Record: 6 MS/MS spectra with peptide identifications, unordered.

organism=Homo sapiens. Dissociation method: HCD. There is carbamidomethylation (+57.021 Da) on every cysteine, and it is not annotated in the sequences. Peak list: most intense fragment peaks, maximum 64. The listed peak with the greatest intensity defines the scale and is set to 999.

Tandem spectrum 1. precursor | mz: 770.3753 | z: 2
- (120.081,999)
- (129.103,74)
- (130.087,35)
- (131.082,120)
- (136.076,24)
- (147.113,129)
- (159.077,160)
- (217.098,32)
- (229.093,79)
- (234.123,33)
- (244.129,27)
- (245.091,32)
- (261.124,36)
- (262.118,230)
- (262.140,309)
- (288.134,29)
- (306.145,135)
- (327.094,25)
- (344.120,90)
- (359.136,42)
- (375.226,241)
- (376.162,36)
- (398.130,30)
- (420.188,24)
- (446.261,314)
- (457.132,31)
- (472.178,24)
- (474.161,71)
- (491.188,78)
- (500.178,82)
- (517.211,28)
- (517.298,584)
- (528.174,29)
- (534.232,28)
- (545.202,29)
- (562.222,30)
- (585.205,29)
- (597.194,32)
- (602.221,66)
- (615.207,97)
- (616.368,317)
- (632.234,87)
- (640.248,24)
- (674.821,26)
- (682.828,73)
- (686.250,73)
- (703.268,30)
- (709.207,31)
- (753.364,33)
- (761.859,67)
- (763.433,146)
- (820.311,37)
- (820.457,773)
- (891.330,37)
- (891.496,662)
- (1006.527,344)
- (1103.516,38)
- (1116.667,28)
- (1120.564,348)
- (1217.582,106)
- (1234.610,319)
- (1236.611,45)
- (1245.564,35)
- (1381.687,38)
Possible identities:
* SAFNNDAGFVAALDK: 99%
Chemical formula: C68H102N18O23; Matched intensity: 86%; Protein: Cullin-1 (CUL1, Q13616); Position in protein: 383-397
Fragment assignments: 120.081 -> F immonium, 820.457 -> y8, 891.496 -> y9, 517.298 -> y5, 1120.564 -> y11, 1006.527 -> y10, 1234.610 -> y12, 616.368 -> y6, 446.261 -> y4, 262.140 -> y2, 375.226 -> y3, 262.118 -> int(FN), 159.077 -> b2, 763.433 -> y7, 306.145 -> b3, 147.113 -> y1, 131.082 -> a2, 1217.582 -> y12-NH3, 344.120 -> int(NND), 632.234 -> b6-NH3, 229.093 -> int(NN), 491.188 -> int(FNND), 129.103 -> y1-H2O, 682.828 -> y13-NH3++, 761.859 -> precursor-NH3++, 1381.687 -> y13, 376.162 -> int(FNN), 130.087 -> y1-NH3, 234.123 -> int(FN-CO), 703.268 -> b7-NH3, 288.134 -> b3-H2O, 534.232 -> b5, 244.129 -> y2-H2O, 420.188 -> b4

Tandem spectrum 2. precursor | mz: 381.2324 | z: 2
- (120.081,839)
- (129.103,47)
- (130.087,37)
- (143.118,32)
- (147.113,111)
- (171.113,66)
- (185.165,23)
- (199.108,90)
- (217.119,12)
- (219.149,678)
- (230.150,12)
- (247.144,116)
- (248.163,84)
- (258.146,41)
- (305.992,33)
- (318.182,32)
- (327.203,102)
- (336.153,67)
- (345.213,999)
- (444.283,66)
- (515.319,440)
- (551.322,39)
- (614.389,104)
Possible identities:
* FVAVPTK: 99%
Chemical formula: C37H60N8O9; Matched intensity: 95%; Protein: SUMO-conjugating enzyme UBC9 (UBE2I, P63279); Position in protein: 24-30
Fragment assignments: 345.213 -> y3, 120.081 -> F immonium, 219.149 -> a2, 515.319 -> y5, 247.144 -> b2, 147.113 -> y1, 614.389 -> y6, 327.203 -> y3-H2O, 199.108 -> int(PT), 248.163 -> y2, 171.113 -> int(VA), 444.283 -> y4, 129.103 -> y1-H2O, 130.087 -> y1-NH3, 318.182 -> b3, 143.118 -> int(VA-CO), 230.150 -> y2-H2O

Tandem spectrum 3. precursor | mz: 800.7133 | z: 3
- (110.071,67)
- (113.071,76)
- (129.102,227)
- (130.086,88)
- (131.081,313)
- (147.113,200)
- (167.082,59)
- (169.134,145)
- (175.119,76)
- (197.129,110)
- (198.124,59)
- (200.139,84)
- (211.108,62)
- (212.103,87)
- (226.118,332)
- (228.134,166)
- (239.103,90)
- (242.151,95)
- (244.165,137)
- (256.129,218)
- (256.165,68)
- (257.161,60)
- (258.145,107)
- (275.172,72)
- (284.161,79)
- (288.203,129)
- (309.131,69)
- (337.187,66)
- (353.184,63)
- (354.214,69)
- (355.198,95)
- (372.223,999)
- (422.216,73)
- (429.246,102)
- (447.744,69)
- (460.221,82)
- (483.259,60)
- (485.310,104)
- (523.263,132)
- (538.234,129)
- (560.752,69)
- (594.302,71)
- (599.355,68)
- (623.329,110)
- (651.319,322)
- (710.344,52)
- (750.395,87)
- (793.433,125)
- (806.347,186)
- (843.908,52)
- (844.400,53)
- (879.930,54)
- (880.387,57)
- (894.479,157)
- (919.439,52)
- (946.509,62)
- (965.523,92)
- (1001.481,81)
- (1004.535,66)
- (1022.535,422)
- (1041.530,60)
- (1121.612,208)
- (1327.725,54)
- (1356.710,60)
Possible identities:
* [Acetyl]-PVSCFNIQMCVGATGHNIPQK: 99%
Chemical formula: C102H162N30O31S3; Matched intensity: 46%; Protein: Integrin alpha-IIb (ITGA2B, P08514); Position in protein: 512-532
Fragment assignments: 372.223 -> y3, 1022.535 -> y10, 129.102 -> y1-H2O, 1121.612 -> y11, 147.113 -> y1, 228.134 -> int(VGA), 894.479 -> y8, 793.433 -> y7, 258.145 -> y2-NH3, 485.310 -> y4, 355.198 -> y3-NH3, 965.523 -> y9, 130.086 -> y1-NH3, 422.216 -> int(GHNI), 275.172 -> y2, 309.131 -> int(GHN), 447.744 -> y8++, 354.214 -> y3-H2O, 599.355 -> y5, 110.071 -> H immonium, 1004.535 -> y10-H2O, 483.259 -> y9++, 257.161 -> y2-H2O

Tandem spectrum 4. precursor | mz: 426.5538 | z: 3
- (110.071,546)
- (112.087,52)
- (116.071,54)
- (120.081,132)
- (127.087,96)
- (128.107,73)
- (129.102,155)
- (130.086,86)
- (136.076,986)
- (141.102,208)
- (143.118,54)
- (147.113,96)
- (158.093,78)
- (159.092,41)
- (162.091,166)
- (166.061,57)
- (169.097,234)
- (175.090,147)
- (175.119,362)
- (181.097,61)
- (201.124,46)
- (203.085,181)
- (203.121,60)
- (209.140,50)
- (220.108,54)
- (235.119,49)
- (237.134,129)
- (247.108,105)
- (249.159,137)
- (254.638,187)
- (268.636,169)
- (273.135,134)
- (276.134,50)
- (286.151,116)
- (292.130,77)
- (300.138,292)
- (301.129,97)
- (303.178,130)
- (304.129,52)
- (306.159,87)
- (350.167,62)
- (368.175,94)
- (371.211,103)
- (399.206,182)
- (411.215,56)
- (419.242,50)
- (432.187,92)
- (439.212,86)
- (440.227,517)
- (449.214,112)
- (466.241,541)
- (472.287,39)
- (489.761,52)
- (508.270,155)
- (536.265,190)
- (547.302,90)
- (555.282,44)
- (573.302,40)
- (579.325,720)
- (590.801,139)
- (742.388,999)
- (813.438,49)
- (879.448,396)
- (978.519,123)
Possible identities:
* PAMVHYIYQR: 99%
Chemical formula: C59H88N16O14S; Matched intensity: 79%; Protein: Olfactomedin-like protein 1 (OLFML1, Q6UWY5); Position in protein: 29-38
Fragment assignments: 742.388 -> y5, 136.076 -> Y immonium, 579.325 -> y4, 110.071 -> H immonium, 466.241 -> y3, 440.227 -> y6++, 879.448 -> y6, 175.119 -> y1, 300.138 -> b3, 169.097 -> b2, 141.102 -> a2, 536.265 -> b5, 399.206 -> b4, 203.085 -> int(AM), 268.636 -> b5++, 508.270 -> a5, 175.090 -> int(AM-CO), 590.801 -> y9++, 273.135 -> int(HY-CO), 303.178 -> y2, 237.134 -> int(VH), 978.519 -> y7, 286.151 -> y2-NH3, 449.214 -> y3-NH3, 371.211 -> a4, 301.129 -> int(HY), 368.175 -> int(MVH), 439.212 -> int(AMVH), 158.093 -> y1-NH3, 292.130 -> int(YQ), 350.167 -> b6++, 489.761 -> y7++, 112.087 -> R-NH3 immonium, 209.140 -> int(VH-CO), 555.282 -> y8++

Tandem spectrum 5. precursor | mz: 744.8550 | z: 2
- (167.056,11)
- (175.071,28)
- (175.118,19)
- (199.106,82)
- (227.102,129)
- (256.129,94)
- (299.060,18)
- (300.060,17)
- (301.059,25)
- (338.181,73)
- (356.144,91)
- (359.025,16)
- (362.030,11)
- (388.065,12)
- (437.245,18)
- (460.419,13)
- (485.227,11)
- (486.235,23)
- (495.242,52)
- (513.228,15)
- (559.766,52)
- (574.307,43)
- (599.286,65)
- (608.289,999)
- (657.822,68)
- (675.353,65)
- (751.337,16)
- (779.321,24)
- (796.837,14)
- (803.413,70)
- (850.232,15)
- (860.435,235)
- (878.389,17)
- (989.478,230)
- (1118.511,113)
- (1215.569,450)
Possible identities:
* SSVPEEGGATHVYR: 99%
Chemical formula: C63H97N19O23; Matched intensity: 93%; Protein: A-kinase-interacting protein 1 (AKIP1, Q9NQ31); Position in protein: 105-118
Fragment assignments: 608.289 -> y11++, 1215.569 -> y11, 860.435 -> y8, 989.478 -> y9, 227.102 -> int(PE), 1118.511 -> y10, 256.129 -> b3-H2O, 356.144 -> int(PEE), 199.106 -> int(PE-CO), 338.181 -> y2, 803.413 -> y7, 657.822 -> y12++, 599.286 -> y11-H2O++, 675.353 -> y5, 495.242 -> y9++, 559.766 -> y10++, 574.307 -> y4, 175.071 -> b2, 486.235 -> y9-H2O++, 175.118 -> y1, 437.245 -> y3

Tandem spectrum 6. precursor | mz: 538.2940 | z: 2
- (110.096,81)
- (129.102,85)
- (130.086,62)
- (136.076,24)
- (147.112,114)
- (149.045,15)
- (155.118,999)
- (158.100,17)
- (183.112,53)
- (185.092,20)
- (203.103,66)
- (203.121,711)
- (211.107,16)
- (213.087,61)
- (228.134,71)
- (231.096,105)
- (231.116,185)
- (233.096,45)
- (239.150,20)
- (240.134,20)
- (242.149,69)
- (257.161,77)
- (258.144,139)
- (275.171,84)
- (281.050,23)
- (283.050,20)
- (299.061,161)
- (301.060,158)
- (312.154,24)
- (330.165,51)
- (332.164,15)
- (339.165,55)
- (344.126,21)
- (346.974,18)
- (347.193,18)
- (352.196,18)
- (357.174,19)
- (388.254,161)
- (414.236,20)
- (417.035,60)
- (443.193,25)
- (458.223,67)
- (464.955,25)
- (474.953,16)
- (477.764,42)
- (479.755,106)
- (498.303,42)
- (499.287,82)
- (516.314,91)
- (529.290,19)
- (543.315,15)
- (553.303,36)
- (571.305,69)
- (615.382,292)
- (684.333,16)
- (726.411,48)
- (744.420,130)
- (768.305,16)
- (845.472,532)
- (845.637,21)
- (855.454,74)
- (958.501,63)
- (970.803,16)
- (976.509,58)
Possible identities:
* VMTEVQIQK: 99%
Chemical formula: C46H82N12O15S; Matched intensity: 64%; Protein: GrpE protein homolog 1, mitochondrial (GRPEL1, Q9HAV7); Position in protein: 145-153
Fragment assignments: 203.121 -> a2, 845.472 -> y7, 615.382 -> y5, 231.116 -> b2, 388.254 -> y3, 258.144 -> y2-NH3, 744.420 -> y6, 147.112 -> y1, 479.755 -> y8-H2O++, 231.096 -> int(TE), 516.314 -> y4, 129.102 -> y1-H2O, 275.171 -> y2, 499.287 -> y4-NH3, 257.161 -> y2-H2O, 228.134 -> int(VQ), 242.149 -> int(QI), 458.223 -> int(TEVQ), 203.103 -> int(TE-CO), 958.501 -> y8-H2O, 130.086 -> y1-NH3, 213.087 -> int(TE-H2O), 976.509 -> y8, 339.165 -> int(EVQ-H2O), 330.165 -> int(TEV), 726.411 -> y6-H2O, 233.096 -> int(MT), 498.303 -> y4-H2O, 443.193 -> b4-H2O, 312.154 -> int(TEV-H2O), 414.236 -> y7-H2O++, 529.290 -> precursor-H2O++, 357.174 -> int(EVQ), 332.164 -> b3